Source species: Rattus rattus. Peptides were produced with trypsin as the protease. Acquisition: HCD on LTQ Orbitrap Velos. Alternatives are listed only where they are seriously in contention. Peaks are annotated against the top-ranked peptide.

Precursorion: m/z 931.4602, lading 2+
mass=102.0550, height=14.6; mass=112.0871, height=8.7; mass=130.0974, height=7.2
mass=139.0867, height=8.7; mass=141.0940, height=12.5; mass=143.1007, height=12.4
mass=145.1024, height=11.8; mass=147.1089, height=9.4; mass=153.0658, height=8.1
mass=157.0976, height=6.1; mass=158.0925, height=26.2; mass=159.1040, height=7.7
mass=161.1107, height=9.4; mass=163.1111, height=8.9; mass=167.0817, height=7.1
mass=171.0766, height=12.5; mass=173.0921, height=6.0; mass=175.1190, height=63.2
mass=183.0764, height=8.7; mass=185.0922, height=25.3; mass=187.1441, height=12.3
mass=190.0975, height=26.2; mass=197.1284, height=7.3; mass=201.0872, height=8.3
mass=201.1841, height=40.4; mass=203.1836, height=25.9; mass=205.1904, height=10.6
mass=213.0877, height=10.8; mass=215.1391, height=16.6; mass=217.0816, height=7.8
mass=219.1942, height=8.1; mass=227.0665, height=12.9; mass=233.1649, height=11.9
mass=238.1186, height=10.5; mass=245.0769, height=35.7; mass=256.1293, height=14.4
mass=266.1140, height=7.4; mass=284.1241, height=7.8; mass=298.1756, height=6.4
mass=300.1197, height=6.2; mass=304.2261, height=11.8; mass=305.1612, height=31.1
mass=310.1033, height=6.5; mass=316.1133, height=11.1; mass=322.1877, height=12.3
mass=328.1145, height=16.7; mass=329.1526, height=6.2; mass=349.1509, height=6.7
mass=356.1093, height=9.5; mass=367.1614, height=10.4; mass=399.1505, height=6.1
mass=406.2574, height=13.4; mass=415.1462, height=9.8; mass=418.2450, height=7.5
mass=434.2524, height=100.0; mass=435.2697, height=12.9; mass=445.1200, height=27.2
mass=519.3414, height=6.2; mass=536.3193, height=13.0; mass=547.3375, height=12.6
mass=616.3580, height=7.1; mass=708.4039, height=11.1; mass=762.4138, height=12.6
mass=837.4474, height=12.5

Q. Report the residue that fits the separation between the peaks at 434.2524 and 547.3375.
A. For a gap of 113.0851, the match is leucine or isoleucine (L/I), with residue mass 113.0841.

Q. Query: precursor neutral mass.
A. From (m/z − 1.00728) × 2 we get 1860.906 Da.

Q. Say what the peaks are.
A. immonium E (102.0550), immonium R-NH3 (112.0871), y1-NH3 (158.0925), y1 (175.1190), y2-NH3 (305.1612), int DEA (316.1133), y2 (322.1877), a1 (406.2574), y3-NH3 (418.2450), b1 (434.2524), y3 (435.2697), a2 (519.3414), y4 (536.3193), b2 (547.3375), b3-H2O (616.3580), y6 (708.4039), y7 (837.4474)

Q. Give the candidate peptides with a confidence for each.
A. (+304.21)-EISM(+15.99)EDEATTLFR
Confidence: confident, 99%

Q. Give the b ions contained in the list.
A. b1 and b2.

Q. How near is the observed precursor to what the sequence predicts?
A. The m/z calculates to 931.4614, so the error is -1.3 ppm.

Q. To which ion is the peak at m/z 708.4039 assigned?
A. It is y6 at m/z 708.4039: the last 6 residues (ATTLFR), charge 1+.

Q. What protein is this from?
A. Ras GTPase-activating protein 1 (Rasa1, P50904, Rattus norvegicus), residues 768 to 780.